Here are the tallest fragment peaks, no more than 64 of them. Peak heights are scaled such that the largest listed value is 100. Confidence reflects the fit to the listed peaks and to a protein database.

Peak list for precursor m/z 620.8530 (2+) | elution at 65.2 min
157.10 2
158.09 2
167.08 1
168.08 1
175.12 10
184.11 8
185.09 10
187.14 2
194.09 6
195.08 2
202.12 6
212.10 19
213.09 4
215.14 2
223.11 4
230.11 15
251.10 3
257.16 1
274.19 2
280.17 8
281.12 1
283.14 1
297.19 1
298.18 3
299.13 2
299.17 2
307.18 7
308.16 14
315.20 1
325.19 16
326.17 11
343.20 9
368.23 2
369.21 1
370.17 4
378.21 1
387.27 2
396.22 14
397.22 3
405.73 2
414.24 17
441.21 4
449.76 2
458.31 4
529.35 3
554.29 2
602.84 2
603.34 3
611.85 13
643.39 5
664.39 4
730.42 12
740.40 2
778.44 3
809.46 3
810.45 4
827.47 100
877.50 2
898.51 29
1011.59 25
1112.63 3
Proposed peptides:
1. QTLAPSNAALVR - very strong
Mods: none; Monoisotopic mass: 1239.6935 Da; Error: -1.7 ppm; Matched intensity: 77%; Cleavages seen: 10 of 11; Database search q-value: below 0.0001; Source protein: 3-keto-5-aminohexanoate cleavage protein (SPOA0042, Q5LLI5); Residues: 241-252; Species: Ruegeria pomeroyi; Stretches of unproven order: N7-A8
Interpreted peaks: internal PS-CO (157.10) | y1-NH3+ (158.09) | internal PS-H2O (167.08) | y1+ (175.12) | internal PS (185.09) | internal TL-CO (187.14) | a2+ (202.12) | b2-H2O+ (212.10) | b2-NH3+ (213.09) | internal TL (215.14) | b2+ (230.11) | y2-NH3+ (257.16) | y2+ (274.19) | internal PSN-H2O (281.12) | internal PSN (299.13) | a3+ (315.20) | b3-H2O+ (325.19) | b3-NH3+ (326.17) | b3+ (343.20) | internal LAPS (369.21) | internal APSN (370.17) | y3+ (387.27) | b4-H2O+ (396.22) | y8-NH3++ (405.73) | internal PSNAA (441.21) | y9++ (449.76) | y4+ (458.31) | internal PSNAAL (554.29) | precursor-H2O++ (611.85) | y6+ (643.39) | y7+ (730.42) | y8-H2O+ (809.46) | y8-NH3+ (810.45) | y8+ (827.47) | y9+ (898.51) | y10+ (1011.59) | y11+ (1112.63)

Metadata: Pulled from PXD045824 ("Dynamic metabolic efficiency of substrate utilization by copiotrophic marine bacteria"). The study covers Alteromonas macleodii and Ruegeria pomeroyi DSS-3. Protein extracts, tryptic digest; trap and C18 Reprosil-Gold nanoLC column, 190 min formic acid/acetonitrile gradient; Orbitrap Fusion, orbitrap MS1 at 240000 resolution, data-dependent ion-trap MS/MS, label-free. Digest: trypsin. Tandem mass spectra were obtained on Orbitrap Fusion.